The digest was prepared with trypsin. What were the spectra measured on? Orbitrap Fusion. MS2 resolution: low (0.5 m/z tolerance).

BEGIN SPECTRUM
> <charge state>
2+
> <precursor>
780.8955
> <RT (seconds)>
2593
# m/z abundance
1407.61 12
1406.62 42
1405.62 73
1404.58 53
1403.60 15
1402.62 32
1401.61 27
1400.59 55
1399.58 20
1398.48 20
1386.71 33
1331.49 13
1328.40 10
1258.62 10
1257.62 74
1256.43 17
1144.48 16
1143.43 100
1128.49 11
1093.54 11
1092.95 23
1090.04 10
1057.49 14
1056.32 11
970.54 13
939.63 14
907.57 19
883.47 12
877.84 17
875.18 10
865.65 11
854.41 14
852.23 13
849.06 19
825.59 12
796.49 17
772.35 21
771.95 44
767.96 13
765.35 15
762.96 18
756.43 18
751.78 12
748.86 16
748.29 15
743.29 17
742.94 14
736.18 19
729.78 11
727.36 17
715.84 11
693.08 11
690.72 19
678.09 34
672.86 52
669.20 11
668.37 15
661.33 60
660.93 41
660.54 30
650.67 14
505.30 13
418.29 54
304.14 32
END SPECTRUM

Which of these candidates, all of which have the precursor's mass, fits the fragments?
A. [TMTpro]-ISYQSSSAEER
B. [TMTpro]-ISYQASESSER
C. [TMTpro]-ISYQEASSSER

Which one? A, [TMTpro]-ISYQSSSAEER. Tally of matched b and y ions: 15 for A, 10 for B and 10 for C.

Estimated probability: 99%
Ion assignments: 304.14 [y2 +ER], 678.09 [y6], 765.35 [y7 +S], 1056.32 [y9 +YQ], 1143.43 [y10 +S], 418.29 [b1 +[TMTpro]-I], 505.30 [b2 +S], 668.37 [b3 +Y], 796.49 [b4 +Q], 883.47 [b5 +S], 970.54 [b6 +S], 1057.49 [b7 +S], 1128.49 [b8 +A], 1257.62 [b9 +E], 1386.71 [b10 +E], 748.29 [y7-NH3], 771.95 [p-H2O^2+], 1144.48 [y10 isotope], 1258.62 [b9 isotope]